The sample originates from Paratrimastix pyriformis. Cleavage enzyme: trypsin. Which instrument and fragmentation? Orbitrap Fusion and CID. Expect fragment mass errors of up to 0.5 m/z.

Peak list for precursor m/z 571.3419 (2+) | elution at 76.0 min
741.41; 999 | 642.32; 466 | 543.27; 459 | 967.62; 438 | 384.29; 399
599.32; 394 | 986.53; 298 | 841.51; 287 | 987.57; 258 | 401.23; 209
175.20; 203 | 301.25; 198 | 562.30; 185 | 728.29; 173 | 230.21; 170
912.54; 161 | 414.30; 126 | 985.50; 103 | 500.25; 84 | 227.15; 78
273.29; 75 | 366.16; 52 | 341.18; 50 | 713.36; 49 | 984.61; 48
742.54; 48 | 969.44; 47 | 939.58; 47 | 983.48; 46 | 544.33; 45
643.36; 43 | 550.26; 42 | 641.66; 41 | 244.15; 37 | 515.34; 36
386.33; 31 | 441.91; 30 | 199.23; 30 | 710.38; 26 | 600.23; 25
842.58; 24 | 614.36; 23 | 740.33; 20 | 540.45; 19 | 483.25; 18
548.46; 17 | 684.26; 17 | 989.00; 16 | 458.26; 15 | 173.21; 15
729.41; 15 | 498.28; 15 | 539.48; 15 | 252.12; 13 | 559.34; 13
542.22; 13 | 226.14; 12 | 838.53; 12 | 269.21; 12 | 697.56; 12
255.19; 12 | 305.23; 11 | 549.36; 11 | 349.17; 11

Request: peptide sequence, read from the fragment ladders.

The neutral mass is 1140.669 Da for the 2+ precursor at m/z 571.3419.

Take water plus a proton (19.018) as the start and read the y series from the C-terminus:
y1 175.20: +156.18 = R
y3 401.23: +226.03 = perhaps E + P, or L/I + L/I (order unknown)
y4 500.25: +99.02 = V
y5 599.32: +99.07 = V
y6 728.29: +128.97 = E
y7 841.51: +113.22 = L/I
From the end of the y ladder to the whole peptide (MH+): 300.17 = A with the terminal +229.16

b series read N-terminus first; origin at a proton (1.007):
b1 301.25: +300.24 = A with the terminal +229.16
b2 414.30: +113.05 = L/I
b3 543.27: +128.97 = E
b4 642.32: +99.05 = V
b5 741.41: +99.09 = V
b7 967.62: +226.21 = perhaps E + P, or L/I + L/I (order unknown)
How far from the last b ion to MH+ minus water? 156.05 = R

What the steps support is (tmt)-ALEVV[226.21]R; they leave the rest open. Any L could be I.

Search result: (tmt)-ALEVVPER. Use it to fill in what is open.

226.21 = PE (calculated 226.095)
The peptide's calculated mass is 1140.671 Da.

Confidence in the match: 99%
Assigned peaks:
y1 175.20
y3 401.23
y4 500.25
y5 599.32
y6 728.29
y7 841.51
b1 301.25
b2 414.30
b3 543.27
b4 642.32
b5 741.41
b7 967.62
y6-H2O 710.38
a1 273.29
a2 386.33
a3 515.34
a4 614.36
a7 939.58
precursor-H2O++ 562.30
b3 isotope 544.33
y5 isotope 600.23
b4 isotope 643.36
y6 isotope 729.41
b5 isotope 742.54
y7 isotope 842.58